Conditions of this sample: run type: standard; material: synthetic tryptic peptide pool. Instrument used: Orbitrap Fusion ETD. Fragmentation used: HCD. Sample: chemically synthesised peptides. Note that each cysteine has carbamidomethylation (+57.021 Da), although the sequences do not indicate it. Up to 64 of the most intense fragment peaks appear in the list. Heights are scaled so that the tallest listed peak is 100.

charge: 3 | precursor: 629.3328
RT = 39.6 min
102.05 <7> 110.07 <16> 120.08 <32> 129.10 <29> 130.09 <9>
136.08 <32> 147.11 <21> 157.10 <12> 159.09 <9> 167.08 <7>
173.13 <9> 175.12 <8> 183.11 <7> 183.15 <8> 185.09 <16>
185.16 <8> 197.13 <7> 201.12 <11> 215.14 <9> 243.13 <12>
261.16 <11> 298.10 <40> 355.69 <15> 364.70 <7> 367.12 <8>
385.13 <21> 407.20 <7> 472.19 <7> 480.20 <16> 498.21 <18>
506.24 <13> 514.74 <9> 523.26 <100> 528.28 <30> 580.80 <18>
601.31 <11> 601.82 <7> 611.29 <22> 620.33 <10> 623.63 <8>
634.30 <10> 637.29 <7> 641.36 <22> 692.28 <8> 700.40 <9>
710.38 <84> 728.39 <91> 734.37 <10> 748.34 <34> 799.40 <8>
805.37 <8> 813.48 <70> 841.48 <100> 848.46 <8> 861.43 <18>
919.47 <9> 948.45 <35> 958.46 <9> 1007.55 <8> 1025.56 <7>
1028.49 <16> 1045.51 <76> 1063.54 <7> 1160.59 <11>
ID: RELELSLPSLNQNMNK - 99%
Mods: none
Molecular formula: C79H136N24O27S
Monoisotopic mass: 1884.9727 Da
Bond coverage: 11 of 15
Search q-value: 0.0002
Stretches of unproven order: R1-E4, N13-M14
Annotated peaks:
102.05 <7>[immonium E] 110.07 <16>[unknown] 120.08 <32>[unknown] 129.10 <29>[y1-H2O+] 130.09 <9>[y1-NH3+]
136.08 <32>[unknown] 147.11 <21>[y1+] 157.10 <12>[PS-CO internal] 159.09 <9>[unknown] 167.08 <7>[PS-H2O internal]
173.13 <9>[LS-CO internal] 175.12 <8>[unknown] 183.11 <7>[LS-H2O internal] 183.15 <8>[unknown] 185.09 <16>[PS internal]
185.16 <8>[unknown] 197.13 <7>[unknown] 201.12 <11>[LS internal] 215.14 <9>[EL-CO internal] 243.13 <12>[EL internal]
261.16 <11>[y2+] 298.10 <40>[unknown] 355.69 <15>[b6-H2O++] 364.70 <7>[b6++] 367.12 <8>[unknown]
385.13 <21>[unknown] 407.20 <7>[unknown] 472.19 <7>[unknown] 480.20 <16>[unknown] 498.21 <18>[unknown]
506.24 <13>[y4+] 514.74 <9>[y9-NH3++] 523.26 <100>[y9++] 528.28 <30>[b4+] 580.80 <18>[unknown]
601.31 <11>[unknown] 601.82 <7>[unknown] 611.29 <22>[unknown] 620.33 <10>[unknown] 623.63 <8>[unknown]
634.30 <10>[y5+] 637.29 <7>[unknown] 641.36 <22>[b5+] 692.28 <8>[unknown] 700.40 <9>[a6+]
710.38 <84>[b6-H2O+] 728.39 <91>[b6+] 734.37 <10>[unknown] 748.34 <34>[y6+] 799.40 <8>[unknown]
805.37 <8>[unknown] 813.48 <70>[a7+] 841.48 <100>[b7+] 848.46 <8>[unknown] 861.43 <18>[y7+]
919.47 <9>[unknown] 948.45 <35>[y8+] 958.46 <9>[unknown] 1007.55 <8>[b9-H2O+] 1025.56 <7>[b9+]
1028.49 <16>[y9-NH3+] 1045.51 <76>[y9+] 1063.54 <7>[unknown] 1160.59 <11>[unknown]